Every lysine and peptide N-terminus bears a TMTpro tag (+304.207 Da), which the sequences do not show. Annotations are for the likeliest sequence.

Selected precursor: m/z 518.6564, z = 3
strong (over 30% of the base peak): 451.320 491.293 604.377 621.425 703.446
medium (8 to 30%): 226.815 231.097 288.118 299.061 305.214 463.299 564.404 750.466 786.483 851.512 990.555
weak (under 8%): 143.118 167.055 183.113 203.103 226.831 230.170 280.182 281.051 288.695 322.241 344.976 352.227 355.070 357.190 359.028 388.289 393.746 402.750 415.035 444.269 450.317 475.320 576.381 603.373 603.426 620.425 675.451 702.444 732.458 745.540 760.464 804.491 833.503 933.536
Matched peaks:
451.320,y1 +K
564.404,y2 +L
621.425,y3 +G
750.466,y4 +E
851.512,y5 +T
491.293,b1 +W
604.377,b2 +L
703.446,b3 +V
804.491,b4 +T
933.536,b5 +E
990.555,b6 +G
732.458,y4-H2O
833.503,y5-H2O
786.483,b4-H2O
463.299,a1
576.381,a2
675.451,a3
203.103,int(TE-CO)
231.097,int(TE)
288.118,int(TEG)
305.214,intact tag
Putative peptide: WLVTEGLK (confidence 0.99)
Mods: only the fixed ones
Molecular formula: C61[13C]14H122N12[15N]4O18
Calculated monoisotopic mass: 1552.9474 Da
Precursor mass error: -0.0 ppm
Explained intensity: 79%
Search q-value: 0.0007
Measured neutral mass: 1552.947 Da

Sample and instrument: Peptides were produced with trypsin as the protease. The instrument was Orbitrap Fusion Lumos.